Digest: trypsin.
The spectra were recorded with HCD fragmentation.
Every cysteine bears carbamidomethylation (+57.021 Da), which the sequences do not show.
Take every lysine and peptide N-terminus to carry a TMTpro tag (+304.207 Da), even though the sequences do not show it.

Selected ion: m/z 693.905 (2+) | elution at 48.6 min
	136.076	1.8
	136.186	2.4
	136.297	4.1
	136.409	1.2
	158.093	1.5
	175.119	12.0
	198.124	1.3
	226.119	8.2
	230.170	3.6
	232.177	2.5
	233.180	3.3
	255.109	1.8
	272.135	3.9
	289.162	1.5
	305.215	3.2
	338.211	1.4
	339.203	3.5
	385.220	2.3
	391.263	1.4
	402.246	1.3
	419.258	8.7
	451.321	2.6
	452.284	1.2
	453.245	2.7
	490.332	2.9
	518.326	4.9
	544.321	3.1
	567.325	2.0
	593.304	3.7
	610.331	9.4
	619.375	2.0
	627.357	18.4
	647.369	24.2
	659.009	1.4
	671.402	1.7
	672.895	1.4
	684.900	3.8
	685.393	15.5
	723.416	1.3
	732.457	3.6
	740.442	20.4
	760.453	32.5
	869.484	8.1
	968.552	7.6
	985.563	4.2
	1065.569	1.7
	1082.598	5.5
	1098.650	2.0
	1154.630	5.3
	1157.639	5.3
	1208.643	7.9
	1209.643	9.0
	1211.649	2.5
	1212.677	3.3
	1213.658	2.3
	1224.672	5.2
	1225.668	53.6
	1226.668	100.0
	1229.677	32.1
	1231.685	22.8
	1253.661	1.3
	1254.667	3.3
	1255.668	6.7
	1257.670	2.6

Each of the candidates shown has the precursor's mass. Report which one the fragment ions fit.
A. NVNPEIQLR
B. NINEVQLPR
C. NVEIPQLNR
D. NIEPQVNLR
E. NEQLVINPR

C - NVEIPQLNR. The counts of b and y ions that match are 6 for A, 4 for B, 13 for C, 6 for D and 4 for E.

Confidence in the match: 99%
Interpreted peaks: y1-NH3 = 158.093, y1 = 175.119, y2-NH3 = 272.135, y2 = 289.162, whole tag = 305.215, IPQ internal = 339.203, y3-NH3 = 385.220, a1 = 391.263, y3 = 402.246, b1 = 419.258, IPQL internal = 452.284, PQLN internal = 453.245, a2 = 490.332, b2 = 518.326, y5-NH3 = 610.331, a3 = 619.375, y5 = 627.357, b3 = 647.369, prec-H2O^2+ = 684.900, prec-NH3^2+ = 685.393, y6-NH3 = 723.416, a4 = 732.457, y6 = 740.442, b4 = 760.453, y7 = 869.484, y8 = 968.552, b6 = 985.563, b7 = 1098.650